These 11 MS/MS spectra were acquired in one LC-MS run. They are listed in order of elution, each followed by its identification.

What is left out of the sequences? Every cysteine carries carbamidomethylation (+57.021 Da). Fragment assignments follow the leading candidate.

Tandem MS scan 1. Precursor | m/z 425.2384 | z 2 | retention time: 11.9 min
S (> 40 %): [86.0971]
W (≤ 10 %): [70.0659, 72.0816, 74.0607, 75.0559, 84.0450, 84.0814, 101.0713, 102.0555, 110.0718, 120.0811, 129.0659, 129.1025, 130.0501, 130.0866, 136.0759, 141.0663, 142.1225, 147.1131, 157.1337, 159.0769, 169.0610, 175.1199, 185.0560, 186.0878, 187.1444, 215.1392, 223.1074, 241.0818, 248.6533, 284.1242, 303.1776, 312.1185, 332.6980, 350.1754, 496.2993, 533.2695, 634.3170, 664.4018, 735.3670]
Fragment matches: 175.1199 [y(1)], 496.2993 [y(4)], 248.6533 [y(4)²⁺], 332.6980 [y(6)²⁺], 186.0878 [b(2)], 169.0610 [b(2)-NH3], 70.0659 [immonium P], 84.0450 [immonium Q-NH3], 86.0971 [immonium L/I], 101.0713 [immonium Q], 110.0718 [immonium H]
Call: GQPAHLAR (0.85)
PTMs: none
Precursor mass error: +0.7 ppm
Explained intensity: 50%

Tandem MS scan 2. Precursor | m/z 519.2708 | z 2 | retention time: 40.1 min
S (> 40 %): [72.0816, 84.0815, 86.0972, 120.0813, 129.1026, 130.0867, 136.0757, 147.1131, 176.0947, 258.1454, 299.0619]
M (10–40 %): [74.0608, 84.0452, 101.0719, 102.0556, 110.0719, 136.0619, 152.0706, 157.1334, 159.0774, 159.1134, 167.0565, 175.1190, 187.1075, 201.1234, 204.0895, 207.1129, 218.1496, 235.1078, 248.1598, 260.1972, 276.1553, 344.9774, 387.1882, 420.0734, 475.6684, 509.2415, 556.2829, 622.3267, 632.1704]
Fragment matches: 147.1131 [y(1)], 509.2415 [y(5)], 622.3267 [y(6)], 187.1075 [b(2)], 129.1026 [y(1)-H2O], 130.0867 [y(1)-NH3], 159.1134 [a(2)], 258.1454 [IGS internal], 72.0816 [immonium V], 74.0608 [immonium T], 84.0452 [immonium Q-NH3], 84.0815 [immonium K-NH3], 86.0972 [immonium L/I], 101.0719 [immonium Q]
Call: VSTQIGSSMK (0.90)
PTMs: none
Precursor mass error: +4.6 ppm
Explained intensity: 54%
Protein: Multifunctional protein pyr-1 (pyr-1, Q18990)
Protein positions: 749-758

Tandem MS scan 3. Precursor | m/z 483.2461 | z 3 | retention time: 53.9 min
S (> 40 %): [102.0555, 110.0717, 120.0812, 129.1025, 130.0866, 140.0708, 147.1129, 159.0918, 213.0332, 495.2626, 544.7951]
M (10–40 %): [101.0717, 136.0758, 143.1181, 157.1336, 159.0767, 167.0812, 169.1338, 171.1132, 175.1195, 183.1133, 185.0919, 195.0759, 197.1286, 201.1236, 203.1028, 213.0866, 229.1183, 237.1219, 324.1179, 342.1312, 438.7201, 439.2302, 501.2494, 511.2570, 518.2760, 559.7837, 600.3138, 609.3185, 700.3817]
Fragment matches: 147.1129 [y(1)], 518.2760 [y(4)], 438.7201 [y(7)²⁺], 495.2626 [y(8)²⁺], 544.7951 [y(9)²⁺], 609.3185 [y(10)²⁺], 129.1025 [y(1)-H2O], 130.0866 [y(1)-NH3], 501.2494 [y(4)-NH3], 600.3138 [y(10)-H2O²⁺], 213.0866 [b(2)-H2O], 342.1312 [b(3)-H2O], 102.0555 [a(1)], 203.1028 [a(2)], 201.1236 [EV-CO internal], 229.1183 [EV internal], 101.0717 [immonium Q], 159.0918 [immonium W]
Call: ETEVLRSDQGWK (0.99)
PTMs: none
Precursor mass error: +4.3 ppm
Explained intensity: 54%
Protein: Bifunctional glyoxylate cycle protein (icl-1, Q10663)
Protein positions: 502-513

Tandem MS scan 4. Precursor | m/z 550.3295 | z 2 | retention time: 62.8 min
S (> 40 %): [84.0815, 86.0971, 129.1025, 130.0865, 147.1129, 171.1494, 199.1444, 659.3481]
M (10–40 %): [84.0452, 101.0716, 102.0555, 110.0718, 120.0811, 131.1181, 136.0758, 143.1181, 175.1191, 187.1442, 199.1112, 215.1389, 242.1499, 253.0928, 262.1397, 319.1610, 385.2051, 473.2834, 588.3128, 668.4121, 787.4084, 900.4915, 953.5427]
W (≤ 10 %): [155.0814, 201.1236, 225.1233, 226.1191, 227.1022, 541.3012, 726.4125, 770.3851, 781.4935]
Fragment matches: 147.1129 [y(1)], 262.1397 [y(2)], 319.1610 [y(3)], 668.4121 [b(6)], 781.4935 [b(7)], 953.5427 [b(9)], 129.1025 [y(1)-H2O], 130.0865 [y(1)-NH3], 225.1233 [b(2)-H2O], 102.0555 [a(1)], 215.1389 [a(2)], 242.1499 [AIG internal], 84.0452 [immonium E-H2O], 84.0815 [immonium K-NH3], 86.0971 [immonium L/I]
Call: EIRVVAIGDK (0.90)
PTMs: none
Precursor mass error: +4.3 ppm
Explained intensity: 45%
Protein: F-ATPase gamma subunit (CELE_Y69A2AR.18, Q95XJ0)
Protein positions: 129-138

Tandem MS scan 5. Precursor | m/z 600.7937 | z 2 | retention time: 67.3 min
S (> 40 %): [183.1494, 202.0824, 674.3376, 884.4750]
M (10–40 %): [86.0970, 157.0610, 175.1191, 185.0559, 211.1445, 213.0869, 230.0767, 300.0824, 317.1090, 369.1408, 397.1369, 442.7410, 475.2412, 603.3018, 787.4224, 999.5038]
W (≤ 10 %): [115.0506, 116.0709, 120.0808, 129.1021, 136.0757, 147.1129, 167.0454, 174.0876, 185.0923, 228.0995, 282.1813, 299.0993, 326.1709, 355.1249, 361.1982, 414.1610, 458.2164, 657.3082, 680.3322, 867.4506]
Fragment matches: 175.1191 [y(1)], 361.1982 [y(2)], 475.2412 [y(3)], 603.3018 [y(4)], 674.3376 [y(5)], 787.4224 [y(6)], 884.4750 [y(7)], 442.7410 [y(7)²⁺], 999.5038 [y(8)], 202.0824 [b(2)], 317.1090 [b(3)], 414.1610 [b(4)], 458.2164 [y(3)-NH3], 657.3082 [y(5)-NH3], 867.4506 [y(7)-NH3], 185.0559 [b(2)-NH3], 299.0993 [b(3)-H2O], 300.0824 [b(3)-NH3], 397.1369 [b(4)-NH3], 174.0876 [a(2)], 183.1494 [PI-CO internal], 185.0923 [DP-CO internal], 211.1445 [PI internal], 213.0869 [DP internal], 230.0767 [ND internal], 282.1813 [PIA internal], 326.1709 [DPI internal], 86.0970 [immonium L/I]
Call: SNDPIAQNWR (0.99)
PTMs: none
Precursor mass error: +3.8 ppm
Explained intensity: 89%
Protein: Uncharacterized protein K12H4.5 (K12H4.5, P34526)
Protein positions: 70-79

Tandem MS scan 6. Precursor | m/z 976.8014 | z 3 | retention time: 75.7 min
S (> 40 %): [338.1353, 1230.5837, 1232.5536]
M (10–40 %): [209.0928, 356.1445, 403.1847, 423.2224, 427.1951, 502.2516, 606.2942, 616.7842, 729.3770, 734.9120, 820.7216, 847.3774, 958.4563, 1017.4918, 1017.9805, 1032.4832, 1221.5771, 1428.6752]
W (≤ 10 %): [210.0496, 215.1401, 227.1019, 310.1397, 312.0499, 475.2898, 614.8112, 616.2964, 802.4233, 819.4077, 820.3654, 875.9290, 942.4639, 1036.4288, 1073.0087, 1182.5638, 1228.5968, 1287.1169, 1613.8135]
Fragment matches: 820.3654 [y(8)], 1036.4288 [y(10)], 1232.5536 [y(12)], 616.7842 [y(12)²⁺], 1428.6752 [y(14)], 1613.8135 [y(16)], 875.9290 [y(17)²⁺], 1017.4918 [y(20)²⁺], 1230.5837 [y(24)²⁺], 1287.1169 [y(25)²⁺], 227.1019 [b(2)], 356.1445 [b(3)], 1073.0087 [y(21)-NH3²⁺], 1221.5771 [y(24)-H2O²⁺], 209.0928 [b(2)-H2O], 338.1353 [b(3)-H2O], 1032.4832 [b(10)-NH3], 427.1951 [PSNQ internal], 606.2942 [PGEHGK internal]
Call: EPEIPSNQPGEHGKPVPVTDEEGMAAGR (0.90)
PTMs: none
Precursor mass error: +3.6 ppm
Explained intensity: 66%
Protein: Probable N-acetylgalactosaminyltransferase 7 (gly-7, O61397)
Protein positions: 89-116

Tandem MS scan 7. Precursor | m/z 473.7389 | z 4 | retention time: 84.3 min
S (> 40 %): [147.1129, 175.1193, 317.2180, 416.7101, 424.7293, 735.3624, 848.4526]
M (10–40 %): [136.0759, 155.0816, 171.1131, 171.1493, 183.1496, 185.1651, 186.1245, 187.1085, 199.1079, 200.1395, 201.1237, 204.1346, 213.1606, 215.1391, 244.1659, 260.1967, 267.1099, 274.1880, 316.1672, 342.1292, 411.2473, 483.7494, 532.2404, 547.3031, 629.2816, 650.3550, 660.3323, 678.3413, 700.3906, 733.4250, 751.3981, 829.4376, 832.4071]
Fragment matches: 175.1193 [y(1)], 274.1880 [y(2)], 411.2473 [y(3)], 700.3906 [y(6)], 829.4376 [y(7)], 483.7494 [y(8)²⁺], 199.1079 [b(2)], 660.3323 [y(11)-NH3²⁺], 171.1131 [a(2)], 342.1292 [PED internal]
Call: TPEDIQIEHEAAFHVR (0.90)
PTMs: none
Precursor mass error: +2.1 ppm
Explained intensity: 24%
Protein: RNA helicase (ddx-27, Q95XM9)
Protein positions: 615-630

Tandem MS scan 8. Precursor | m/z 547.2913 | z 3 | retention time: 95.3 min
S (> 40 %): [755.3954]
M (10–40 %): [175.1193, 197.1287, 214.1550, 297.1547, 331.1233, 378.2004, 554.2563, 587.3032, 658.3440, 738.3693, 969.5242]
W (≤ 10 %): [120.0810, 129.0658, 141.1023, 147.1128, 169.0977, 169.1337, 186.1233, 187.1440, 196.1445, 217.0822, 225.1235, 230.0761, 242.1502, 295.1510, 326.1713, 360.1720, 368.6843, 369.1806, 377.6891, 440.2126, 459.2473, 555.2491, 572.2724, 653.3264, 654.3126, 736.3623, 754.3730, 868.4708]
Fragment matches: 175.1193 [y(1)], 459.2473 [y(3)], 587.3032 [y(4)], 658.3440 [y(5)], 755.3954 [y(6)], 378.2004 [y(6)²⁺], 868.4708 [y(7)], 969.5242 [y(8)], 242.1502 [b(2)], 572.2724 [b(5)], 295.1510 [y(2)-NH3], 738.3693 [y(6)-NH3], 225.1235 [b(2)-NH3], 326.1713 [b(3)-NH3], 440.2126 [b(4)-H2O], 554.2563 [b(5)-H2O], 555.2491 [b(5)-NH3], 653.3264 [b(6)-H2O], 654.3126 [b(6)-NH3], 754.3730 [b(7)-H2O], 214.1550 [a(2)], 141.1023 [PA-CO internal], 169.0977 [PA internal], 217.0822 [TD internal], 230.0761 [DN internal], 297.1547 [PAQ internal], 331.1233 [TDN internal], 120.0810 [immonium F]
Call: QITDNVTIPAQFHR (0.99)
PTMs: none
Precursor mass error: +2.6 ppm
Explained intensity: 81%
Protein: K Homology domain-containing protein (vgln-1, Q17832)
Protein positions: 856-869

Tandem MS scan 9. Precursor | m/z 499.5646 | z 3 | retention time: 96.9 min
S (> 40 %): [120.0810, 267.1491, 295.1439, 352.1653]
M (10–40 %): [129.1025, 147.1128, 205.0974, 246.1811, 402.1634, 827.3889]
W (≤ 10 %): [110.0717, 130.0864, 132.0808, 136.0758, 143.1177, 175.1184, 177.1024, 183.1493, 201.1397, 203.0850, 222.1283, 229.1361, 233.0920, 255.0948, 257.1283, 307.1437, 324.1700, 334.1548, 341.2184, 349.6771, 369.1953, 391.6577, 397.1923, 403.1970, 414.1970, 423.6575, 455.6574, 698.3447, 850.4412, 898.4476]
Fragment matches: 147.1128 [y(1)], 246.1811 [y(2)], 455.6574 [b(7)²⁺], 129.1025 [y(1)-H2O], 130.0864 [y(1)-NH3], 229.1361 [y(4)-NH3²⁺], 110.0717 [immonium H], 120.0810 [immonium F]
Call: M[Oxidation]M[Oxidation]SEFHDLLDVK (0.90)
PTMs: oxidation on M1 and oxidation on M2
Precursor mass error: +2.2 ppm
Explained intensity: 31%
Protein: Lamin-1 (lmn-1, Q21443)
Protein positions: 355-366

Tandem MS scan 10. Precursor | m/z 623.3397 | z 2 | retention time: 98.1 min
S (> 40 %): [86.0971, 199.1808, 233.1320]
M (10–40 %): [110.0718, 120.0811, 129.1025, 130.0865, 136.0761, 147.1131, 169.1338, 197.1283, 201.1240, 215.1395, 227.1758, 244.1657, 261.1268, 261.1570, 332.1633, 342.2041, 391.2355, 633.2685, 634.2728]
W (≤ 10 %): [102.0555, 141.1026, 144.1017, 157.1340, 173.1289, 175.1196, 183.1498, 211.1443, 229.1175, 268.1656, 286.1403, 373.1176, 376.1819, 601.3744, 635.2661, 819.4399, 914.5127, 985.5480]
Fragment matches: 147.1131 [y(1)], 244.1657 [y(2)], 391.2355 [y(3)], 601.3744 [y(5)], 914.5127 [y(8)], 985.5480 [y(9)], 261.1268 [b(2)], 332.1633 [b(3)], 129.1025 [y(1)-H2O], 130.0865 [y(1)-NH3], 197.1283 [b(2)-CH4SO], 268.1656 [b(3)-CH4SO], 233.1320 [a(2)], 183.1498 [PL-CO internal], 211.1443 [PL internal], 86.0971 [immonium L/I], 120.0811 [immonium F]
Call: M[Oxidation]LAAQNPLFPK (0.99)
PTMs: oxidation on M1
Precursor mass error: +4.9 ppm
Explained intensity: 55%

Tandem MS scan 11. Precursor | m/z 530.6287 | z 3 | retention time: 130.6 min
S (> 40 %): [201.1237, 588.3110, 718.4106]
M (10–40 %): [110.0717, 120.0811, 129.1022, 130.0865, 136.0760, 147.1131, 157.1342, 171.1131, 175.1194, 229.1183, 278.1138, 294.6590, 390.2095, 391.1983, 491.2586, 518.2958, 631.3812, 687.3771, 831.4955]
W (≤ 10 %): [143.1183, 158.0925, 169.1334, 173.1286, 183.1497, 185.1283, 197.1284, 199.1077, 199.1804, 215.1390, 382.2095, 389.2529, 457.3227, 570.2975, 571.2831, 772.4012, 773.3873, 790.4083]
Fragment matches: 175.1194 [y(1)], 390.2095 [y(4)], 491.2586 [y(5)], 588.3110 [y(6)], 294.6590 [y(6)²⁺], 687.3771 [y(7)], 278.1138 [b(2)], 391.1983 [b(3)], 790.4083 [b(7)], 158.0925 [y(1)-NH3], 570.2975 [y(6)-H2O], 571.2831 [y(6)-NH3], 772.4012 [b(7)-H2O], 773.3873 [b(7)-NH3], 136.0760 [immonium Y]
Call: YNILANTLVPTAGSR (0.99)
PTMs: none
Precursor mass error: +4.4 ppm
Explained intensity: 39%
Protein: SCP2 domain-containing protein (dhs-28, Q21481)
Protein positions: 183-197

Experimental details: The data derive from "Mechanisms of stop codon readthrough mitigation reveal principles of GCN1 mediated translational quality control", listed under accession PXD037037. The study's record names Caenorhabditis elegans and Homo sapiens. The enzyme used for digestion was trypsin. How were the spectra acquired? On Q Exactive HF, using HCD.